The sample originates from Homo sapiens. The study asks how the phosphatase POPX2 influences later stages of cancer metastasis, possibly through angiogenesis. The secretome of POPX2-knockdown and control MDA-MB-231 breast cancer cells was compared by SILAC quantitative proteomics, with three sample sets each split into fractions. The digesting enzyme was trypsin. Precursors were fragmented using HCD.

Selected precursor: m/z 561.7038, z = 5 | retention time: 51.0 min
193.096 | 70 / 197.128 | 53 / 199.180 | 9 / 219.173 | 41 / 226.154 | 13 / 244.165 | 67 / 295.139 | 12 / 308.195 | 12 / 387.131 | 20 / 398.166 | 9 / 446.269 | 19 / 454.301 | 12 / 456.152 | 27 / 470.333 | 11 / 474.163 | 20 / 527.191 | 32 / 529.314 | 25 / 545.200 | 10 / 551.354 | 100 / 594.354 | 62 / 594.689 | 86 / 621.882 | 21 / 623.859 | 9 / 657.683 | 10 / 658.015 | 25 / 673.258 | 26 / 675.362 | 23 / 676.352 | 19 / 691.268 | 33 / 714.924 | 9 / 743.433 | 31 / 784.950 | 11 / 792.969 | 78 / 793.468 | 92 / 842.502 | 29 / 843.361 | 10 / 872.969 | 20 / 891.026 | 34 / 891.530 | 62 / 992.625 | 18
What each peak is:
* 244.165 = y2 +PK
* 454.301 = y4 +PL
* 551.354 = y5 +P
* 992.625 = y9
* 621.882 = y11++ +HI
* 714.924 = y12++ +W
* 743.433 = y13++ +G
* 792.969 = y14++ +V
* 842.502 = y15++ +V
* 891.026 = y16++ +P
* 594.354 = y16+++
* 691.268 = b7
* 226.154 = y2-H2O
* 387.131 = b4-H2O
* 474.163 = b5-H2O
* 545.200 = b6-H2O
* 673.258 = b7-H2O
* 843.361 = b9-H2O
* 197.128 = PV internal
* 308.195 = PPL internal
* 676.352 = PVVGWH internal
* 594.689 = y16+++ iso1
* 793.468 = y14++ iso1
* 891.530 = y16++ iso1
Candidates, best first:
- EGAM(+15.99)SAQLGYPVVGWHIANKKPPLPK: 90%
PTMs: oxidation on M4
Theoretical neutral mass: 2803.4843 Da
Mass error: -0.6 ppm
Backbone bonds with an ion: 11 of 25
Organism: Homo sapiens